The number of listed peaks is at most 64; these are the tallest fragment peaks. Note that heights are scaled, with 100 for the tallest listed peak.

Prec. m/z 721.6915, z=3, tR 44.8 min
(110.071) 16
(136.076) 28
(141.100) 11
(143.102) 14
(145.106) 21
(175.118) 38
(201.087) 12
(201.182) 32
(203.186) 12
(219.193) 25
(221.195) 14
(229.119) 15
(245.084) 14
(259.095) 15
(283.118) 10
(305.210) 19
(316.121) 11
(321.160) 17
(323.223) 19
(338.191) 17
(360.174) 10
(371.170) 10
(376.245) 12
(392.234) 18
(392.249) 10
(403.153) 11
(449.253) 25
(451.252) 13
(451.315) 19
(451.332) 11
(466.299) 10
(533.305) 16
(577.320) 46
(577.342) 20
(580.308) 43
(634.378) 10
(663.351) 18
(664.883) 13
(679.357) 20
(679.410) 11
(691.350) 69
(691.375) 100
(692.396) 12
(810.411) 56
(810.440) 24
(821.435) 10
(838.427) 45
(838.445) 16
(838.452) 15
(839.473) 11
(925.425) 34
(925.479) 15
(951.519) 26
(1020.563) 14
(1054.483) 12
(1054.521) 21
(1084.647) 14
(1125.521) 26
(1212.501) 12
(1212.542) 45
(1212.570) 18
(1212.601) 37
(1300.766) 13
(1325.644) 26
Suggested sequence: [+304.2054]-SGQNFLSAEDMVELYR
Assignment confidence: high, 99%
Modifications: an iTRAQ 8-plex tag on the N-terminus; Molecular formula: C87[13C]7H147N24[15N]O31S; Calculated mass: 2162.0621 Da; Mass error: -4.3 ppm; Cleavages seen: 10 of 15; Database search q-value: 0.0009; Precursor neutral mass: 2162.053 Da; Order taken from the database: G2-Q3, E9-D10, M11-V12, E13-Y15
Fragment matches: 175.118 -> y1, 580.308 -> y4, 810.411 -> y6, 1054.483 -> y8, 1125.521 -> y9, 1212.570 -> y10, 1325.644 -> y11, 392.249 -> b1, 577.320 -> b3, 691.375 -> b4, 838.445 -> b5, 951.519 -> b6, 321.160 -> y2-NH3, 810.440 -> a5, 136.076 -> immonium Y, 305.210 -> intact tag

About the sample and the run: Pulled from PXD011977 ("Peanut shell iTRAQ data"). Biological source: Arachis hypogaea. Sample conditions: run type: fraction series; material: shell; extract: high-pH reversed-phase peptide fraction; itraq channels: mixed treatment conditions. The protein sample was treated with trypsin for digestion. The instrument was TripleTOF 5600.